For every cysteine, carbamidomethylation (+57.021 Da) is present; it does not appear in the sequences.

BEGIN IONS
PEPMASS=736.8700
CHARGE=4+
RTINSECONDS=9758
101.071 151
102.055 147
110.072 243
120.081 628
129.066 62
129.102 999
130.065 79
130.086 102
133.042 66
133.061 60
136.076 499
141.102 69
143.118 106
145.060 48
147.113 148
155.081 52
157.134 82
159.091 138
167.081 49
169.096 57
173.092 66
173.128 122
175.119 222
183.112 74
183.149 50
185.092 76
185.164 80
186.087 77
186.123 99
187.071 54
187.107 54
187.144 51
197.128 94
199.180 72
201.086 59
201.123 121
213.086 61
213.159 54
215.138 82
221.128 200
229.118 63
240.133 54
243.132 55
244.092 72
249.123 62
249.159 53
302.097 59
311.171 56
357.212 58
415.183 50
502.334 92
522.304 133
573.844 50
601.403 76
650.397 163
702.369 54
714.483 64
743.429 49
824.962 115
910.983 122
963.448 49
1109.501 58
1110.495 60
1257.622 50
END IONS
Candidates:
1. KLDDAIEDCTN[Deamidated]AVKLDDTYIKAYLR | weak
Annotated peaks:
y1 175.119
y4 522.304
y5 650.397
b3 357.212
imm E 102.055
imm C(cam) 133.042
imm Y 136.076

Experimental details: The sample comes from Homo sapiens. The sample: material: peripheral blood mononuclear cells; treatment: inflammatory stimulation; extract: cytoplasmic protein fraction; method: Q Exactive, shotgun LC-MS/MS. Enzyme: trypsin. Fragmentation technique: HCD.